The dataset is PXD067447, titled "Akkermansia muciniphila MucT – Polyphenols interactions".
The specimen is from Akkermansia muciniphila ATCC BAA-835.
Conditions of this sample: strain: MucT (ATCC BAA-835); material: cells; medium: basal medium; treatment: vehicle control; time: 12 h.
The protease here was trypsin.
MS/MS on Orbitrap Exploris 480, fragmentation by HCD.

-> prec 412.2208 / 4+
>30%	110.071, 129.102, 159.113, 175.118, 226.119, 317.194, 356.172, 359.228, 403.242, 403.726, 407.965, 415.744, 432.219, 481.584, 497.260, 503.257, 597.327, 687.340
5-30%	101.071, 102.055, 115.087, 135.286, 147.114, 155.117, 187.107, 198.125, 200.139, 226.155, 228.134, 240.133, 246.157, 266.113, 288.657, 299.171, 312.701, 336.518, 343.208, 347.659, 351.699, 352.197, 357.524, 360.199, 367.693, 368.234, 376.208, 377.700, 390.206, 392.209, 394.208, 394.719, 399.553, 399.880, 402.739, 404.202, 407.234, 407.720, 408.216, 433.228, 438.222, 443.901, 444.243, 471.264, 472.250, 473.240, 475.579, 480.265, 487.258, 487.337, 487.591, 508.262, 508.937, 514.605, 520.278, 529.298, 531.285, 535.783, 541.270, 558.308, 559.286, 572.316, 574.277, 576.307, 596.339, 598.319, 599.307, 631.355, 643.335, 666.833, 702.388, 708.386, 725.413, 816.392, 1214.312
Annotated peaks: y1 175.118, y2 246.157, y3 317.194, y4 432.219, y5 503.257, y6 631.355, y7 702.388, y7^2 351.699, y8^2 415.744, y9^2 480.265, y11^3 392.209, y13^3 487.258, y14^3 520.278, b2 187.107, b3 343.208, b4 472.250, b5 559.286, b6 687.340, b7 816.392, b9^2 508.262, b12^3 443.901, y8-NH3^2 407.234, y9-H2O^2 471.264, y10-NH3^2 535.783, y12-H2O^2 643.335, b5-H2O 541.270, b11-NH3^2 599.307, a2 159.113, a5 531.285, precursor-H2O^4 407.720, precursor-NH3^4 407.965, int. KA 200.139, imm. Q 101.071, imm. E 102.055, precursor-NH3^4 M+1 408.216, y13^3 M+1 487.591
Proposed peptide: SVRESQEKAKADAAR (high)
Mods: none; Formula: C66H116N24O25; Calculated monoisotopic mass: 1644.8543 Da; Mass error: -0.2 ppm; Bonds covered: 14 of 14; Organism: Akkermansia muciniphila; Measured neutral mass: 1644.854 Da; Order not fixed by the main ion series: none